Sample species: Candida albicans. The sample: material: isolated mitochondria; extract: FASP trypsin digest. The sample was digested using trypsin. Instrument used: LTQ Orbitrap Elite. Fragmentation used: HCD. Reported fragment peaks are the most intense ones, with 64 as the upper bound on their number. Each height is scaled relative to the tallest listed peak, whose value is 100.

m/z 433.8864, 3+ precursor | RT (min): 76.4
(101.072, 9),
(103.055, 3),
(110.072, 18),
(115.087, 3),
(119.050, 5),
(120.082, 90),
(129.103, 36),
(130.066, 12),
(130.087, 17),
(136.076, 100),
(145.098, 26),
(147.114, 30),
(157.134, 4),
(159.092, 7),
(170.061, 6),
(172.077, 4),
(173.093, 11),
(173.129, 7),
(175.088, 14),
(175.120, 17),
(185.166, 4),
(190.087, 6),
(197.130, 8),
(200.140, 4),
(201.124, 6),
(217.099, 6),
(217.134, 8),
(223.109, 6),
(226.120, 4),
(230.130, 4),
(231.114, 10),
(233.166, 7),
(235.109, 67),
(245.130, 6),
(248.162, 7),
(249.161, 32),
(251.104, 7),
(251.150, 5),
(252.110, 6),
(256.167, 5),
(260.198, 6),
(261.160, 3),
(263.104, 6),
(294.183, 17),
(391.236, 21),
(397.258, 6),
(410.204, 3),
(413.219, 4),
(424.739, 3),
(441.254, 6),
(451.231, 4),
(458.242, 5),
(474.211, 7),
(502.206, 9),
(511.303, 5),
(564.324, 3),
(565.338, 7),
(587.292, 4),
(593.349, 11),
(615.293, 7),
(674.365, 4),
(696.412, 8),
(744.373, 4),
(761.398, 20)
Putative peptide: DFYISYNHLK (confidence 0.99)
Elemental formula: C62H86N14O17 | Calculated monoisotopic mass: 1298.6295 Da | Mass error: +6.0 ppm | Explained intensity: 57% | Cleavages seen: 7 of 9 | Protein: Vacuolar transporter chaperone (VTC3, A0A1D8PSJ6) | Position in protein: 17-26 | Protein's organism: Candida albicans | Residues the ladder does not order: D1-F2, Y3-I4
Ions assigned:
(101.072, 9) "unassigned",
(103.055, 3) "unassigned",
(110.072, 18) "immonium H",
(115.087, 3) "unassigned",
(119.050, 5) "unassigned",
(120.082, 90) "immonium F",
(129.103, 36) "y1-H2O",
(130.066, 12) "unassigned",
(130.087, 17) "y1-NH3",
(136.076, 100) "immonium Y",
(145.098, 26) "unassigned",
(147.114, 30) "y1",
(157.134, 4) "unassigned",
(159.092, 7) "unassigned",
(170.061, 6) "unassigned",
(172.077, 4) "unassigned",
(173.093, 11) "unassigned",
(173.129, 7) "int(IS-CO)",
(175.088, 14) "unassigned",
(175.120, 17) "unassigned",
(185.166, 4) "unassigned",
(190.087, 6) "unassigned",
(197.130, 8) "unassigned",
(200.140, 4) "unassigned",
(201.124, 6) "int(IS)",
(217.099, 6) "unassigned",
(217.134, 8) "unassigned",
(223.109, 6) "int(SY-CO)",
(226.120, 4) "unassigned",
(230.130, 4) "unassigned",
(231.114, 10) "unassigned",
(233.166, 7) "unassigned",
(235.109, 67) "a2",
(245.130, 6) "unassigned",
(248.162, 7) "unassigned",
(249.161, 32) "unassigned",
(251.104, 7) "int(SY)",
(251.150, 5) "int(HL)",
(252.110, 6) "int(NH)",
(256.167, 5) "unassigned",
(260.198, 6) "y2",
(261.160, 3) "unassigned",
(263.104, 6) "b2",
(294.183, 17) "unassigned",
(391.236, 21) "unassigned",
(397.258, 6) "y3",
(410.204, 3) "unassigned",
(413.219, 4) "unassigned",
(424.739, 3) "unassigned",
(441.254, 6) "unassigned",
(451.231, 4) "unassigned",
(458.242, 5) "unassigned",
(474.211, 7) "unassigned",
(502.206, 9) "int(SYNH)",
(511.303, 5) "y4",
(564.324, 3) "unassigned",
(565.338, 7) "unassigned",
(587.292, 4) "unassigned",
(593.349, 11) "unassigned",
(615.293, 7) "unassigned",
(674.365, 4) "y5",
(696.412, 8) "unassigned",
(744.373, 4) "y6-NH3",
(761.398, 20) "y6"